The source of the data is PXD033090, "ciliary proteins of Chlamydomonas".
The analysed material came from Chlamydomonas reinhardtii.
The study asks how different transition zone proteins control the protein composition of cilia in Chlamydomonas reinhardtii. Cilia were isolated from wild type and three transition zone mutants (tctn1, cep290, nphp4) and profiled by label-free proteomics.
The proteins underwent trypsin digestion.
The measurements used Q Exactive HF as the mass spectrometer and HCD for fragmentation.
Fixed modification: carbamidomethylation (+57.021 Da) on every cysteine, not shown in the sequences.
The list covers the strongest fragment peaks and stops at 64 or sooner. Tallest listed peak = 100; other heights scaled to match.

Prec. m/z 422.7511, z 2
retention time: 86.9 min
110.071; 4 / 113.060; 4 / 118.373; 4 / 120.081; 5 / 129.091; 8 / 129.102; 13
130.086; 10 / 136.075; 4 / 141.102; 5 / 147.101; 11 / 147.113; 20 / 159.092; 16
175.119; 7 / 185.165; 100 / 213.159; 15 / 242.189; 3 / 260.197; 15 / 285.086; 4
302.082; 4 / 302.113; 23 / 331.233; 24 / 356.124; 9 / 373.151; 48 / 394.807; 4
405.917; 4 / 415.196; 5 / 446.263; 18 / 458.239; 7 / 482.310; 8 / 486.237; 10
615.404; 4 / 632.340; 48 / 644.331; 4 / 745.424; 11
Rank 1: VIWDALK
Reliability: very strong
Calculated mass: 843.4854 Da | Explained intensity: 79% | Bond coverage: 6 of 6 | Source protein: DC-UbP/UBTD2 N-terminal domain-containing protein (CHLRE_12g538950v5, A0A2K3D5C8) | Taxon: Chlamydomonas reinhardtii | Observed mass: 843.488 Da
Labelled peaks: 129.102 y1-H2O | 130.086 y1-NH3 | 147.113 y1 | 159.092 W immonium | 185.165 a2 | 213.159 b2 | 260.197 y2 | 302.113 WD internal | 331.233 y3 | 373.151 WDA internal | 415.196 IWD internal | 446.263 y4 | 486.237 IWDA internal | 632.340 y5 | 745.424 y6